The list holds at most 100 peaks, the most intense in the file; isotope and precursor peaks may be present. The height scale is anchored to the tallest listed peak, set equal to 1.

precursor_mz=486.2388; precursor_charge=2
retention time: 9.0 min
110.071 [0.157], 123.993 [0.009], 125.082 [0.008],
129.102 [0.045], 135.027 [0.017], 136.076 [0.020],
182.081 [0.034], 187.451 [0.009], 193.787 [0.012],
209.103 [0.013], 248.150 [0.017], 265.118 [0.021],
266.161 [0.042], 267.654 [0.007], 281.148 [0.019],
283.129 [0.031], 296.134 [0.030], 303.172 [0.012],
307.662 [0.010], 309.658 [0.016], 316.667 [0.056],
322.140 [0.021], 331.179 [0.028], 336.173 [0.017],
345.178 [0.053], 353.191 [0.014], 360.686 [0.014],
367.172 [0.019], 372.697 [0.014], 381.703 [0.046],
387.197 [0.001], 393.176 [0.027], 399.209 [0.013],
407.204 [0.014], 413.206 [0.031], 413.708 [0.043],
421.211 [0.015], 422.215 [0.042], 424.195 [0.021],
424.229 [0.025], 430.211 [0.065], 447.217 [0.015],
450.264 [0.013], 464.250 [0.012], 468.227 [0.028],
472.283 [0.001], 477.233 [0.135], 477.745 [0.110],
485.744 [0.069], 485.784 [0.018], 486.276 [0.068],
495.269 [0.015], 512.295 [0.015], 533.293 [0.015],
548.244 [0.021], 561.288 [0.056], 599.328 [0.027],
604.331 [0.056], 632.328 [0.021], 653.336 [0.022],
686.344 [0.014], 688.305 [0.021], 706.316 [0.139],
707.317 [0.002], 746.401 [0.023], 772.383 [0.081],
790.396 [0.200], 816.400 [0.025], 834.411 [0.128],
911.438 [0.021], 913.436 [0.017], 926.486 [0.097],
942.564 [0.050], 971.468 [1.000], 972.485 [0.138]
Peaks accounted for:
110.071: immonium H
136.076: immonium Y
182.081: y1
248.150: b2-H2O
265.118: y2-H2O
266.161: b2
281.148: b5²⁺
283.129: y2
296.134: internal-SAH
307.662: b6-H2O²⁺
316.667: b6²⁺
322.140: y3-H2O
345.178: b7²⁺
353.191: b3
367.172: internal-SAHA
393.176: y4-H2O
407.204: b4-NH3
424.229: b4
477.233: precursor-H2O²⁺
533.293: a5
548.244: y5
561.288: b5
604.331: a6
632.328: b6
688.305: y7-H2O
706.316: y7
707.317: y7 iso1
772.383: b8-H2O
790.396: b8
816.400: y8-H2O
834.411: y8
971.468: precursor
Rank 1: HKSAHAGTY, 0.99
Mods: none
Chemical formula: C42H62N14O13
Calculated monoisotopic mass: 970.4621 Da
Mass error: +1.0 ppm
Share of listed intensity explained: 66%
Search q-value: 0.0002
Protein's organism: Homo sapiens
Neutral mass: 970.463 Da

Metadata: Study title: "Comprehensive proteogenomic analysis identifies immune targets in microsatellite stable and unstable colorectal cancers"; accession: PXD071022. Sample species: Homo sapiens. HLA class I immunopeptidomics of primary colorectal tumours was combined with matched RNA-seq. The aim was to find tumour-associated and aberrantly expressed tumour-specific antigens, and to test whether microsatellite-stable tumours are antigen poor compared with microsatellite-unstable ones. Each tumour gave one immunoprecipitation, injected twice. The samples were not digested with a protease. The instrument used was Orbitrap Ascend.